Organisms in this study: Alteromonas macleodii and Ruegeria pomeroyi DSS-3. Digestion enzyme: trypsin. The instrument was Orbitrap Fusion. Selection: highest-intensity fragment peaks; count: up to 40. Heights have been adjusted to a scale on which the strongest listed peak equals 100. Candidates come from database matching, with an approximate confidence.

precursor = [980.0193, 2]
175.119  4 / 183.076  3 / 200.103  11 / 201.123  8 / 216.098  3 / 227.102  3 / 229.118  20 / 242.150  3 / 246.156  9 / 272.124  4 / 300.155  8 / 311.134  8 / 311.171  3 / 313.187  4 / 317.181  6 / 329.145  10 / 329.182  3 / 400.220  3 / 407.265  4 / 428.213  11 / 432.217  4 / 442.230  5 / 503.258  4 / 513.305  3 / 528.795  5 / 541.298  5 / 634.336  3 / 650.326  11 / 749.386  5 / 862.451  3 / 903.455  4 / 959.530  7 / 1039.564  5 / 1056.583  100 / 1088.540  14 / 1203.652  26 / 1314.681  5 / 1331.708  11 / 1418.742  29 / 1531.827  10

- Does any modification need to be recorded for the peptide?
  None.

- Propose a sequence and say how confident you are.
  - VEAQLSQFPPLVFAGEAR: 99%

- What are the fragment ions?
  175.119 y1, 200.103 AQ internal, 201.123 a2, 216.098 SQ internal, 229.118 b2, 242.150 QL internal, 246.156 y2, 300.155 b3, 311.134 EAQ-H2O internal, 311.171 QLS-H2O internal, 313.187 AQL internal, 329.145 EAQ internal, 329.182 QLS internal, 400.220 a4, 407.265 PPLV internal, 428.213 b4, 432.217 y4, 442.230 EAQL internal, 503.258 y5, 513.305 a5, 528.795 y10^2, 541.298 b5, 650.326 y6, 903.455 b8, 959.530 y9, 1039.564 y10-NH3, 1056.583 y10, 1203.652 y11, 1314.681 y12-NH3, 1331.708 y12, 1418.742 y13, 1531.827 y14

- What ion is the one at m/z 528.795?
  Ion: y10^2. m/z: 528.795. Corresponds to the last 10 residues (PPLVFAGEAR), charge 2+.

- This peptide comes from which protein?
  Phospho-2-dehydro-3-deoxyheptonate aldolase (SPO1942, Q5LS28, Ruegeria pomeroyi), residues 38 to 55.

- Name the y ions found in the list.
  y1, y2, y4, y5, y6, y9, y10, y11, y12, y13 and y14.